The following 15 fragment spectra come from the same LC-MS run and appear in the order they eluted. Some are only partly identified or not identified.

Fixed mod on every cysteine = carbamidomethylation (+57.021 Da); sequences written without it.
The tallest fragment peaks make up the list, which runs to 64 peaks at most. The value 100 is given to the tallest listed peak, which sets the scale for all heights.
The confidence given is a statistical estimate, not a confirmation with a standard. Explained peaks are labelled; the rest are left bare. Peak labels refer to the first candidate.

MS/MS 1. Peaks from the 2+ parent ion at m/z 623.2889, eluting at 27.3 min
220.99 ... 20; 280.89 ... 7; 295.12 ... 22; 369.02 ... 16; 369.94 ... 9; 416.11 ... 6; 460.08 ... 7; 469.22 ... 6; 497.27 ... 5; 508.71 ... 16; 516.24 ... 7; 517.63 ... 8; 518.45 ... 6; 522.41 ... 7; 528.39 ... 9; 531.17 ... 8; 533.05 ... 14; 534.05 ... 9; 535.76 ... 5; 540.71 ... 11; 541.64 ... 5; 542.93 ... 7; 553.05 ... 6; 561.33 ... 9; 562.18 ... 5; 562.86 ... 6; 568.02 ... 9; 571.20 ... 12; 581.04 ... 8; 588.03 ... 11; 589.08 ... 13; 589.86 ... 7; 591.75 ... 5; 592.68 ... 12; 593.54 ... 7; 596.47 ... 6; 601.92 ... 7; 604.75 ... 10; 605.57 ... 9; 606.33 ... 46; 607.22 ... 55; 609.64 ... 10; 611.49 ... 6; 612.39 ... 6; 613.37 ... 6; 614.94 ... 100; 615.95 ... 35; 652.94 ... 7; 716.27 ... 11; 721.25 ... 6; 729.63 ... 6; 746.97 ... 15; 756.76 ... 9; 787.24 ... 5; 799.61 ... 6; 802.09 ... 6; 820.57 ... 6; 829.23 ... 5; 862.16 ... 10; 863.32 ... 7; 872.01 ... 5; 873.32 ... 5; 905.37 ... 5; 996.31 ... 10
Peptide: unidentified

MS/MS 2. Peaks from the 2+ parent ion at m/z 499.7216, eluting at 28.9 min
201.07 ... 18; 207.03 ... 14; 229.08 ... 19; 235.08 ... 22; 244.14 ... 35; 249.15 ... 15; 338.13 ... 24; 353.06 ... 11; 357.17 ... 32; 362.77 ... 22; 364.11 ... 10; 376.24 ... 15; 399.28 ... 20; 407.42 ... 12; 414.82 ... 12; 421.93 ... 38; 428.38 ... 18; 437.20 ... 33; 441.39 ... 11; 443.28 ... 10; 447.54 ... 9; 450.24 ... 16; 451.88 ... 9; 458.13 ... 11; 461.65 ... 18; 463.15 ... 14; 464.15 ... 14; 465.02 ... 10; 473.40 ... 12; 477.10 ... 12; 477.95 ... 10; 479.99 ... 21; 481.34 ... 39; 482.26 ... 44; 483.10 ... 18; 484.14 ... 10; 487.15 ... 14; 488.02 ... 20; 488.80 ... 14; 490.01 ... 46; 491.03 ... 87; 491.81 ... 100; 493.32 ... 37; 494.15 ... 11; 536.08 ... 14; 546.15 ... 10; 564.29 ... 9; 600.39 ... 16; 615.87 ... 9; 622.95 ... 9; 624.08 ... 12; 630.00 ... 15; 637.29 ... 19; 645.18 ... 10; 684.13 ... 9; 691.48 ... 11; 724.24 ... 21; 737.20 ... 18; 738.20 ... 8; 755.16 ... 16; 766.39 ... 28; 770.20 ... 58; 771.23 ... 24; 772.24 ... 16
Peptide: no reliable match

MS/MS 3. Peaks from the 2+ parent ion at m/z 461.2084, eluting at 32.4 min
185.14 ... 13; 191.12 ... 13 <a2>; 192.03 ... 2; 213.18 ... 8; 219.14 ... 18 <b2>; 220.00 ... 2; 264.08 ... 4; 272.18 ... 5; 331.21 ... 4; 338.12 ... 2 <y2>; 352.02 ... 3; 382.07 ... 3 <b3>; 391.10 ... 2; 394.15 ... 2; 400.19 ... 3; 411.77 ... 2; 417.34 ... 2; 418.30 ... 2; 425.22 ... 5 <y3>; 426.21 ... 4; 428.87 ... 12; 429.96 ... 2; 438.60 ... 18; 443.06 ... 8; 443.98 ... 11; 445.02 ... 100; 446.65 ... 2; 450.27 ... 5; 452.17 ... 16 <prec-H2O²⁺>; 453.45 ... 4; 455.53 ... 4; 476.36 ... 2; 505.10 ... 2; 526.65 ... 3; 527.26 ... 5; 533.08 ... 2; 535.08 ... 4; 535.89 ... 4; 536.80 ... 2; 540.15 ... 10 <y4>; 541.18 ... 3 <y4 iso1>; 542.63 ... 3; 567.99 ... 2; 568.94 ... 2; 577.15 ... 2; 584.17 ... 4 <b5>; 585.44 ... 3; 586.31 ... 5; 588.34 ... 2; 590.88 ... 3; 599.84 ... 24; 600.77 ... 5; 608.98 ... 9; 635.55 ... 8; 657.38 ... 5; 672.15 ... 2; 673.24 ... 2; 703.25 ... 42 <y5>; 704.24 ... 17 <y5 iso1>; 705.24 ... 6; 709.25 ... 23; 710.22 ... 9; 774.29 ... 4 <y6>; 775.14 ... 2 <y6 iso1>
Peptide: FAYDSYR
Posterior probability: 75%
Competing matches: another sequence or form 25%

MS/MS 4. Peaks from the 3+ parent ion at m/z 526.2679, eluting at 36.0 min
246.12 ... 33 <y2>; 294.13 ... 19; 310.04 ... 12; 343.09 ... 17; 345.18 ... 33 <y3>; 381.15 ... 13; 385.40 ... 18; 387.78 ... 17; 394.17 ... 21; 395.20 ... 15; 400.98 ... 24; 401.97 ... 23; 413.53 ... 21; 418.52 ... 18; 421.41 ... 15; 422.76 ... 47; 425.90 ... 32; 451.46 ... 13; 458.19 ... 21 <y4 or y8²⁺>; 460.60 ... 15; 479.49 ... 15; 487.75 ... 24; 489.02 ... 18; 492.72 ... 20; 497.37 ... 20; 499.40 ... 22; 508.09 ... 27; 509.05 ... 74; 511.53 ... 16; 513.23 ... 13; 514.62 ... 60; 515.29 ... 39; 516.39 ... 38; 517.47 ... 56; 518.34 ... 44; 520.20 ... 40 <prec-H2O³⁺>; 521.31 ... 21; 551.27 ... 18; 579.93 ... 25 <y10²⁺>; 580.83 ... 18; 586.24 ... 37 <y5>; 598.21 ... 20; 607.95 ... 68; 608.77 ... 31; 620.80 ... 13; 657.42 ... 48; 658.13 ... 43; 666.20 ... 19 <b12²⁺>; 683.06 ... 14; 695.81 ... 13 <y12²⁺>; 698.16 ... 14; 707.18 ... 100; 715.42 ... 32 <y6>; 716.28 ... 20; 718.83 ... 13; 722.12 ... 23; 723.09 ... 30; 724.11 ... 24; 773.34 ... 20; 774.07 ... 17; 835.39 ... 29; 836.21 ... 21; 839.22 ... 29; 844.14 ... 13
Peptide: EGMTKDEAEQLVVK
Posterior probability: 95%

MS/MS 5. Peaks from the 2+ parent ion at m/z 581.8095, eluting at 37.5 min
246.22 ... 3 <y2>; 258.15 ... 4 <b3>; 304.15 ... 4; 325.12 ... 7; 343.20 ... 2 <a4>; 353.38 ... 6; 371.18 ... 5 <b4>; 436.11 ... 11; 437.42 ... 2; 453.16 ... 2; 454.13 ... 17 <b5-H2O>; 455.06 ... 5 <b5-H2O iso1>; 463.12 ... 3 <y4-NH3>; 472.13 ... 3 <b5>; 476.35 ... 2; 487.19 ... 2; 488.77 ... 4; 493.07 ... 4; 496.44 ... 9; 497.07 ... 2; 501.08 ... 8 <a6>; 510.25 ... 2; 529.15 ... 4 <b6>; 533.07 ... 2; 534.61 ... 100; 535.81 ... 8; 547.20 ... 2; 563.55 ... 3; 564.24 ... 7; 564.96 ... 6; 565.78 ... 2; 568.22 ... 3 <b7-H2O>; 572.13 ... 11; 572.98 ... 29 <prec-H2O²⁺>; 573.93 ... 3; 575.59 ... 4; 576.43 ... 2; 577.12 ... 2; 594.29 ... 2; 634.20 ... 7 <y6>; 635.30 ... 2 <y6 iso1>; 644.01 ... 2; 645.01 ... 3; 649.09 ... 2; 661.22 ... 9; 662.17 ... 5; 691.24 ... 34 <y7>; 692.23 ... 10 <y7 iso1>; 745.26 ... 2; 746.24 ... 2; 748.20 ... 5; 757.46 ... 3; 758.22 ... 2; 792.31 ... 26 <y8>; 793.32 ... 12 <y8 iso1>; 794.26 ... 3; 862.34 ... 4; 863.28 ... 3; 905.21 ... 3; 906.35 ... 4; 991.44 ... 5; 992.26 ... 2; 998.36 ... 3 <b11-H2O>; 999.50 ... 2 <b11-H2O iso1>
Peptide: EGAITGGPSFVK
Posterior probability: 98%

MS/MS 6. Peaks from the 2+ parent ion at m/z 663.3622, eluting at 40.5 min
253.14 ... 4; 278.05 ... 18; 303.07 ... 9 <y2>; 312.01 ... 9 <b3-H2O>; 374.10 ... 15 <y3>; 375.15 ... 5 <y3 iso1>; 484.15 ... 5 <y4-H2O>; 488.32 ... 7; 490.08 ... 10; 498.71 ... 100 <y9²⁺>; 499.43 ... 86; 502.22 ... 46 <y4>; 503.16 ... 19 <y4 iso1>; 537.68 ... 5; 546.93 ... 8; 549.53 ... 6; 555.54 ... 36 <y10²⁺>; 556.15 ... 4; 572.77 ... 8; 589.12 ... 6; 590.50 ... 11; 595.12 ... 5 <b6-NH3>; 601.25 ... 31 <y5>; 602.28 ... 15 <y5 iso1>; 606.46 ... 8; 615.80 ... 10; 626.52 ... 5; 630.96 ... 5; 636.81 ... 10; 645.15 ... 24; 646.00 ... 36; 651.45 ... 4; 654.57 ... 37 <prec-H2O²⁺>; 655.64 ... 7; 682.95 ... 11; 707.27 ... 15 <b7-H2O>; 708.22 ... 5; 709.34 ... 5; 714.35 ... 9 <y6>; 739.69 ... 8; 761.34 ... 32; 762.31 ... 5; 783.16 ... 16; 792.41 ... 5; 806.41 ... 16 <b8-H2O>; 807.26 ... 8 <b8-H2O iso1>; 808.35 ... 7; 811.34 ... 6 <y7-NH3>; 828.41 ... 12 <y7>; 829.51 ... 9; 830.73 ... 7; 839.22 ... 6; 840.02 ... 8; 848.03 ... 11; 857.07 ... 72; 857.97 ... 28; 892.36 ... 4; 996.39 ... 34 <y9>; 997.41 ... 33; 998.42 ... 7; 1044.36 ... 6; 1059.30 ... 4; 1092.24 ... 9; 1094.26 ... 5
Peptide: ESLPANLVQAQR
Posterior probability: 99%

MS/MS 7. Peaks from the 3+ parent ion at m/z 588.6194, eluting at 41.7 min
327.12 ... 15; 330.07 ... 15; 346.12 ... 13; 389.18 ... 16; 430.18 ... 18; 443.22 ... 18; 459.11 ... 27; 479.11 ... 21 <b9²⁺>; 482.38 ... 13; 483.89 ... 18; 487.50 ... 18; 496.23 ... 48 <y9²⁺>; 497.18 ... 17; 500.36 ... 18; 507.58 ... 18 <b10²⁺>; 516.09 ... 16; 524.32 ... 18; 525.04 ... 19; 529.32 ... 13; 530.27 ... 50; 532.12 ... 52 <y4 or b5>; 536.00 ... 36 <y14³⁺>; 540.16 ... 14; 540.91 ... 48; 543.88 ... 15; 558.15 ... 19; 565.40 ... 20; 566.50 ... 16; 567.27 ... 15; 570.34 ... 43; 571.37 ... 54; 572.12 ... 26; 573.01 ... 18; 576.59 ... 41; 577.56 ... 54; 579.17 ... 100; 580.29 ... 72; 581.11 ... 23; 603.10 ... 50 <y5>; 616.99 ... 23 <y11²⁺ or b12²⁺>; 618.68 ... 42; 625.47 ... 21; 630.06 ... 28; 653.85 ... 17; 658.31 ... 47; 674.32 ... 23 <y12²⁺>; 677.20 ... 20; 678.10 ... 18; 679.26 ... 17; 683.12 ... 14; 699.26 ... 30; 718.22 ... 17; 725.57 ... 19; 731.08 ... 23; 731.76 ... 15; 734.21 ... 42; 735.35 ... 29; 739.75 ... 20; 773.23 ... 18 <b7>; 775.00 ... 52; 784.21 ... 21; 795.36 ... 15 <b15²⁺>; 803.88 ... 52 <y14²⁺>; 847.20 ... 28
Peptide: ASEEDKLPSGFAEEVR
Posterior probability: 80%
Competing matches: another sequence or form 20%

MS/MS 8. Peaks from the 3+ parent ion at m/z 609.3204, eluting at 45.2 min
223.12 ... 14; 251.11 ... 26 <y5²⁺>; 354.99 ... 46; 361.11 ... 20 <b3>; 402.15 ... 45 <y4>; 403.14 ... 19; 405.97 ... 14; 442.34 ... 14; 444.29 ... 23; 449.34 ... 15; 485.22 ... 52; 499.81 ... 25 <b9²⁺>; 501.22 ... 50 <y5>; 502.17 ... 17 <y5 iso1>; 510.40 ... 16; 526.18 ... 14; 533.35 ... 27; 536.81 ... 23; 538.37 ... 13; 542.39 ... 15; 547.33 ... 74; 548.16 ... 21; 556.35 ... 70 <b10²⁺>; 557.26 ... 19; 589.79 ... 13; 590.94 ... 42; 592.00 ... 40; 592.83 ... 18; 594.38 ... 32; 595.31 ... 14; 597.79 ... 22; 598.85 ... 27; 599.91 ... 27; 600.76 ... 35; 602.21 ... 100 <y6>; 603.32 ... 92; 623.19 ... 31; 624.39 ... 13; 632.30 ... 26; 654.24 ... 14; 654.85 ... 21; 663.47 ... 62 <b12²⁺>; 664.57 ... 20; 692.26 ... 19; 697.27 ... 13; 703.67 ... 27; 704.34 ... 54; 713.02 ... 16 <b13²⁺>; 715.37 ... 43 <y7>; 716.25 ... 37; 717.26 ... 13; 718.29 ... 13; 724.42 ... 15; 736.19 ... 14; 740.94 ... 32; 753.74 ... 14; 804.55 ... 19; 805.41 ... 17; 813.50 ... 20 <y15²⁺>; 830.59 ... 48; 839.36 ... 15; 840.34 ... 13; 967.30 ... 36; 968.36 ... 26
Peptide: SLCAEHNVSLLTVPSAK
Posterior probability: 95%

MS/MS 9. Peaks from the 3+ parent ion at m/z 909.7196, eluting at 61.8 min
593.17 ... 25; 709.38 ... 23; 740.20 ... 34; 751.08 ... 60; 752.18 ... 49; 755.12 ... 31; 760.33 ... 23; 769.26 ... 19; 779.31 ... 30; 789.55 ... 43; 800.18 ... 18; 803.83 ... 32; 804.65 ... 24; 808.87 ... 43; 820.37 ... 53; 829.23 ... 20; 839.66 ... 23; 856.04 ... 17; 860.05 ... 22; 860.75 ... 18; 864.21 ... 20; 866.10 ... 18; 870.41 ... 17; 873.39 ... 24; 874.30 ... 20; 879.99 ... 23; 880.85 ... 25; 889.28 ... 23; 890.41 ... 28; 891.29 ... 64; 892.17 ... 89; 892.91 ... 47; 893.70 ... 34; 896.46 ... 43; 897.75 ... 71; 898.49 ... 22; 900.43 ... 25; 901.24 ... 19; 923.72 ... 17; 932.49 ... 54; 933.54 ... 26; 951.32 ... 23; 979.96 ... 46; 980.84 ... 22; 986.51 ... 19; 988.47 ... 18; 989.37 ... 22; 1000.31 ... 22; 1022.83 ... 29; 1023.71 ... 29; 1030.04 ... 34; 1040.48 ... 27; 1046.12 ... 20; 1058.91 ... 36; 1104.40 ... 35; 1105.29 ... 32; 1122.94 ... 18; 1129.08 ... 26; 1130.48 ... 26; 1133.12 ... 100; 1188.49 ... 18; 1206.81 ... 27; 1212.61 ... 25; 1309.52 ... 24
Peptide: no peptide assigned

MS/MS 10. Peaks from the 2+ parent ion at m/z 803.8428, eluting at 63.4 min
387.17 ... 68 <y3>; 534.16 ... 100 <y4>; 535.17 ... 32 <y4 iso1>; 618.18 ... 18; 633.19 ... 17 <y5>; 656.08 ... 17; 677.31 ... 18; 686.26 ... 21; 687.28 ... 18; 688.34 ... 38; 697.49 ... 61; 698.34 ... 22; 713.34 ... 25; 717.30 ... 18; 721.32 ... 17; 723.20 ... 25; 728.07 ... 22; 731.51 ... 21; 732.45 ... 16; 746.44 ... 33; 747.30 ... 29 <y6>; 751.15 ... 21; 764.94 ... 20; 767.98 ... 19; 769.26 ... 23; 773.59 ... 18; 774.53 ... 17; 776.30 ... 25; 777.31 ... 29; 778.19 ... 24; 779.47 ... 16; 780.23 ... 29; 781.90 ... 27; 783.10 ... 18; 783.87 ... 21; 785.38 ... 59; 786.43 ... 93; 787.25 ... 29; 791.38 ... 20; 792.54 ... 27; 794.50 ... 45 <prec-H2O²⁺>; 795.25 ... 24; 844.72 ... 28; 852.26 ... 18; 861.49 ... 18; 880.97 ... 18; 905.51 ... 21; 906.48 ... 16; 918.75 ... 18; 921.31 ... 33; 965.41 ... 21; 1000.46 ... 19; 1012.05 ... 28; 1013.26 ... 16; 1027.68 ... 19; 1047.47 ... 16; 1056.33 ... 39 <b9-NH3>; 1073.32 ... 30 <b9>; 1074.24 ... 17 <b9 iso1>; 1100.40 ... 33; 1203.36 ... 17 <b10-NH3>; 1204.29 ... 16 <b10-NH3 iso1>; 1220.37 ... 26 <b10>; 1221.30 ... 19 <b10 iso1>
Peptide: GSNYCFMNVFPDR
Posterior probability: 40%
Competing matches: another sequence or form 60%

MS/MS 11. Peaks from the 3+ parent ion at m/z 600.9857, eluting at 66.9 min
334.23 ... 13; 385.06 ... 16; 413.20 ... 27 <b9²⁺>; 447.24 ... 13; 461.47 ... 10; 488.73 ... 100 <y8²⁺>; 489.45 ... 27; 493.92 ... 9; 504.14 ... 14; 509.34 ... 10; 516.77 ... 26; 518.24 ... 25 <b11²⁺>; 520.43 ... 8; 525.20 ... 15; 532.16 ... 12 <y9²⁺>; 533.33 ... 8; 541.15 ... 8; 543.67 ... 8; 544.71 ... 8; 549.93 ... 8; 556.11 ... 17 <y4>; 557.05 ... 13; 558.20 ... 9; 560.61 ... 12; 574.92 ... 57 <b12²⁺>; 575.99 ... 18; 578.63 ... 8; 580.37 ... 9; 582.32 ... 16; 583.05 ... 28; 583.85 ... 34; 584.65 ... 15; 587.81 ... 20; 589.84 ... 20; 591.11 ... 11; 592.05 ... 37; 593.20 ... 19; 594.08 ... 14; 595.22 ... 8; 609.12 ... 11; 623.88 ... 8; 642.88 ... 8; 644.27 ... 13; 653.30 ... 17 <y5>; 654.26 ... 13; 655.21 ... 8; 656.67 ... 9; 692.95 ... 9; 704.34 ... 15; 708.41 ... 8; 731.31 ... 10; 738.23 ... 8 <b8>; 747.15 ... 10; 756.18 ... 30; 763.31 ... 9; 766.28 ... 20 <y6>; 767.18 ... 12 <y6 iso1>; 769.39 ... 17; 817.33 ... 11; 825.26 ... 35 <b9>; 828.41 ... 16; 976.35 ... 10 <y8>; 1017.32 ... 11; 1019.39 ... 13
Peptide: SGGHGVGWSPIIPYVFK
Posterior probability: 90%

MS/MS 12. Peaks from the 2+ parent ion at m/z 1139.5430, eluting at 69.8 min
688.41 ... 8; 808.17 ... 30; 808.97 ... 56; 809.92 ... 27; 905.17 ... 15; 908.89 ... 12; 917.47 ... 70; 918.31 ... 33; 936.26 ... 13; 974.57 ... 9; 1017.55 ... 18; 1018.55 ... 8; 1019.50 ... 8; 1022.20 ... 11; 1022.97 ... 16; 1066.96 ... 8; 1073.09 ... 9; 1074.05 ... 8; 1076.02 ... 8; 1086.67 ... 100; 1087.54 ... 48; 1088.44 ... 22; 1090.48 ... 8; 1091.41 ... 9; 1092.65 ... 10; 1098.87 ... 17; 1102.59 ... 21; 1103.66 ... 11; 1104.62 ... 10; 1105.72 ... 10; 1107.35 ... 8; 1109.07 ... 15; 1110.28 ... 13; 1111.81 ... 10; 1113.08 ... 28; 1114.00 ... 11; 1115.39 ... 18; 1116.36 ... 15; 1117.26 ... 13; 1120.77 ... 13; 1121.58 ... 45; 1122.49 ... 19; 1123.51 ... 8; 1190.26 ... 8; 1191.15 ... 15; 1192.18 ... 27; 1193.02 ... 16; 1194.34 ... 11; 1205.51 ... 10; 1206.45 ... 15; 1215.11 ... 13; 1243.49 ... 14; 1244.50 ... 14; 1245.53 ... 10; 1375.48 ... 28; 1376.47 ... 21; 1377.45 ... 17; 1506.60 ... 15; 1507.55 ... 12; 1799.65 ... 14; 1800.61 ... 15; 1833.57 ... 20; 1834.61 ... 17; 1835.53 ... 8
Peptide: not identified

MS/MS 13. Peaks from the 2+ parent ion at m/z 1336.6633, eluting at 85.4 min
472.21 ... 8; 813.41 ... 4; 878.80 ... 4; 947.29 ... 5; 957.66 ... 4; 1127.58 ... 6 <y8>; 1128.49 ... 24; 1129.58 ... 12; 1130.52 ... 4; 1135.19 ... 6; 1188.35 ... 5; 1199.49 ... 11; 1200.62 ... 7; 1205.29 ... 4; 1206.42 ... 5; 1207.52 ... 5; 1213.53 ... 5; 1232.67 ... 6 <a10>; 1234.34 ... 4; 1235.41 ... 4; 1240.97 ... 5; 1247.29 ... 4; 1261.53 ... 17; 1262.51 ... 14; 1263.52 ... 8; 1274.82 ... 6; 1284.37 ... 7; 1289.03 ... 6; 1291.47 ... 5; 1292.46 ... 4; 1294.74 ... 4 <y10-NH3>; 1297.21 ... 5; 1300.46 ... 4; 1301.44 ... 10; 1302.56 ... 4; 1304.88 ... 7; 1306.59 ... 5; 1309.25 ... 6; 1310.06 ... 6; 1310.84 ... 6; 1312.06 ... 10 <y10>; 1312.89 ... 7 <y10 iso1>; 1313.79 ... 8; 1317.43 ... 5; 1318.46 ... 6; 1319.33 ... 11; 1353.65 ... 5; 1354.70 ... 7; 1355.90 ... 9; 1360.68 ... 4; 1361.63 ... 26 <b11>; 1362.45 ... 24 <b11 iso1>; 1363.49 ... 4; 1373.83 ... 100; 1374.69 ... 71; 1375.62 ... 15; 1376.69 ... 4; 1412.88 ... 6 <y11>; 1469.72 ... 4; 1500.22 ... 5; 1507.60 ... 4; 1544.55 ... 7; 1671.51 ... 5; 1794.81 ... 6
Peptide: QHYTVQEKDMTAIVHCLRTWR
Posterior probability: 80%
Competing matches: another sequence or form 20%

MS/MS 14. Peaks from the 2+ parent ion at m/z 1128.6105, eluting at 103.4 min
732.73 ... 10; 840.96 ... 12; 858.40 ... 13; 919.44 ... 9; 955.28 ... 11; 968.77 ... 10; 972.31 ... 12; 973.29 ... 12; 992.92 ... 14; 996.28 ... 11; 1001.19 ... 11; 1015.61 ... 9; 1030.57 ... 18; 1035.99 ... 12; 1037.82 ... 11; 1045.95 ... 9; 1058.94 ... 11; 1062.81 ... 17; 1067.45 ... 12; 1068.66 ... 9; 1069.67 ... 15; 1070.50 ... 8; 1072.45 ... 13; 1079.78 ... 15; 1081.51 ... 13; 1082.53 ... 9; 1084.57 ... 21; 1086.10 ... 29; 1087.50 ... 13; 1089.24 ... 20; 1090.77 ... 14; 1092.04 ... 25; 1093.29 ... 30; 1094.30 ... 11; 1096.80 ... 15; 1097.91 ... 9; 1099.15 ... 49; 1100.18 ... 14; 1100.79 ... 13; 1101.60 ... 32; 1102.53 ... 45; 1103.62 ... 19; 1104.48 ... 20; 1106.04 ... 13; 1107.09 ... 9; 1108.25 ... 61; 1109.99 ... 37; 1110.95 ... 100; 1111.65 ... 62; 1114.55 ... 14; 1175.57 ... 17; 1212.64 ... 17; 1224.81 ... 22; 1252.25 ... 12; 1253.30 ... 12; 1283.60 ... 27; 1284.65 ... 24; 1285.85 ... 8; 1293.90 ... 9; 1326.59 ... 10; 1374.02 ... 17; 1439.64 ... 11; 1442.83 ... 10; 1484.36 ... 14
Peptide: no reliable match

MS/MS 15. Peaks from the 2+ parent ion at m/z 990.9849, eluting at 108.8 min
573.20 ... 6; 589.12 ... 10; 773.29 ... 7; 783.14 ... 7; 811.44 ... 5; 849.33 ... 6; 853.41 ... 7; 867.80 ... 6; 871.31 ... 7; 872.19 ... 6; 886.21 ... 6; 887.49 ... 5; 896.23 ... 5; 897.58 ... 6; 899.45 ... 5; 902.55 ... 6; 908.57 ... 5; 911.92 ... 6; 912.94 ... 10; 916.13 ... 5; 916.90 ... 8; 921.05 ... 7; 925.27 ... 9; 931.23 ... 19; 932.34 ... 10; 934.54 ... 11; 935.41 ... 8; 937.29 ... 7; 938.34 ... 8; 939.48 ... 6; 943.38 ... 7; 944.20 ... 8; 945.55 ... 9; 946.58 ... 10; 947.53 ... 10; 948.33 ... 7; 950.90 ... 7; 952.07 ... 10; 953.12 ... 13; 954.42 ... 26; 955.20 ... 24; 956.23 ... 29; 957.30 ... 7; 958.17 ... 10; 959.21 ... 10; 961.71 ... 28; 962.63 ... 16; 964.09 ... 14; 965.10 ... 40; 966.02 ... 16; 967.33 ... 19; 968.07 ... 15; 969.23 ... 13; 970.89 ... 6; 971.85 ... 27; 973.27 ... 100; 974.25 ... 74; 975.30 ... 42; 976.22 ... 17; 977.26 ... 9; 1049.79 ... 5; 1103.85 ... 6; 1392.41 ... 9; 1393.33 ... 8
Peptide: no confident match

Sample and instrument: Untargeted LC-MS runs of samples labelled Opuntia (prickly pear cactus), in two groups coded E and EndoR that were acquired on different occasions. Digestion protease: trypsin. Fragmentation method: CID. Fragments were measured at unit resolution, so match them within 0.5 m/z.